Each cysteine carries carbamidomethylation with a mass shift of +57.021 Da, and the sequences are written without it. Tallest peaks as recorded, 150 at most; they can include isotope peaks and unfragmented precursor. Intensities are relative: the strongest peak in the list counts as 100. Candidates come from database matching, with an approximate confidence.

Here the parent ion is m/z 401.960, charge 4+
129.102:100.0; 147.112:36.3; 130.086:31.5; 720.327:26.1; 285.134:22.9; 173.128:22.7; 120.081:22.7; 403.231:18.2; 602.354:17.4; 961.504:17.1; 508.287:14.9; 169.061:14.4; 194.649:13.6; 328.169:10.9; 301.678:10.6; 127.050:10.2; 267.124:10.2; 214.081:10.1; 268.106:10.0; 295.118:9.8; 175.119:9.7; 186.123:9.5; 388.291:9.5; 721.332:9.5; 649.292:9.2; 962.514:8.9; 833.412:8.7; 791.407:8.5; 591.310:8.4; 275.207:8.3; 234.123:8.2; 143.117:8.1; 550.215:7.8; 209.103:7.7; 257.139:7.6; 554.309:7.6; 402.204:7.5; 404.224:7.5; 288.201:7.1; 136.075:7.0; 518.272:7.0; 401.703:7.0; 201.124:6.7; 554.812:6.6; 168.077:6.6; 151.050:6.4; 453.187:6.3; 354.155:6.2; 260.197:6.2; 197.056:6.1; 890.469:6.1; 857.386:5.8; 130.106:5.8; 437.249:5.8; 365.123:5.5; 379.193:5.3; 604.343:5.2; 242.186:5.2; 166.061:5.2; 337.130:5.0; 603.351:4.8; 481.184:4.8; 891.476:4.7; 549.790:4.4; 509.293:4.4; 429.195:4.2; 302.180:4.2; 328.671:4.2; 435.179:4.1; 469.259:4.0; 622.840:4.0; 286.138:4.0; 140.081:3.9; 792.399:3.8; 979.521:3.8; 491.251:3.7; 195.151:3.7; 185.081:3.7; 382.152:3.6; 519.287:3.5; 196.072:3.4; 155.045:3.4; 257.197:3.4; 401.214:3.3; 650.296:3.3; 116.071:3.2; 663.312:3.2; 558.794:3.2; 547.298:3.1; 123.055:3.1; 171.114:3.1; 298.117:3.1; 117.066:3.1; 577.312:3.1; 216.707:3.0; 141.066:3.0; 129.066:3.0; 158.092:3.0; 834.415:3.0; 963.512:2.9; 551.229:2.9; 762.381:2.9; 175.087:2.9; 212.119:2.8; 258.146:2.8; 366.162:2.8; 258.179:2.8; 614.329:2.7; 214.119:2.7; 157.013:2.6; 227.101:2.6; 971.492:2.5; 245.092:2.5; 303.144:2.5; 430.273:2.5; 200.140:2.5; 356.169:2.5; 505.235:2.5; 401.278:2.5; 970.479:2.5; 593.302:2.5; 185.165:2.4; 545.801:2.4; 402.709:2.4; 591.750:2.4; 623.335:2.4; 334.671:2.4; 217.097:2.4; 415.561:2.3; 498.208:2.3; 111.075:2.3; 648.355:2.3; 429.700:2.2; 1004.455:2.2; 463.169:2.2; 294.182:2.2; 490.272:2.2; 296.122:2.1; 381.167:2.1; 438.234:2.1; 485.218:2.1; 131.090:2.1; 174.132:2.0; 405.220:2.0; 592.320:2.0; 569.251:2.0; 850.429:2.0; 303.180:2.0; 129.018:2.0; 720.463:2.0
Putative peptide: [Acetyl]-GNFHAVYRDDLKK (confidence 80%)
Ion assignments: 147.112: y1, 275.207: y2, 388.291: y3, 194.649: y3++, 469.259: y7++, 554.309: y9++, 622.840: y10++, 415.561: y10+++, 214.081: b2, 498.208: b4, 569.251: b5, 129.102: y1-H2O, 130.086: y1-NH3, 257.197: y2-H2O, 258.179: y2-NH3, 545.801: y9-NH3++, 614.329: y10-NH3++, 196.072: b2-H2O, 197.056: b2-NH3, 481.184: b4-NH3, 551.229: b5-H2O, 356.169: int. FHA, 120.081: immonium F, 136.075: immonium Y, 130.106: y1-H2O isotope, 131.090: y1-NH3 isotope, 195.151: y3++ isotope, 554.812: y9++ isotope

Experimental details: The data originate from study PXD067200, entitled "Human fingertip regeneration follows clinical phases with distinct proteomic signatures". Taxon: Homo sapiens. Recorded for this sample: material: wound fluid; clinical group: fingertip amputation wound; treatment: silicone finger cap. Digestion enzyme: trypsin. Spectrometer: Q Exactive HF.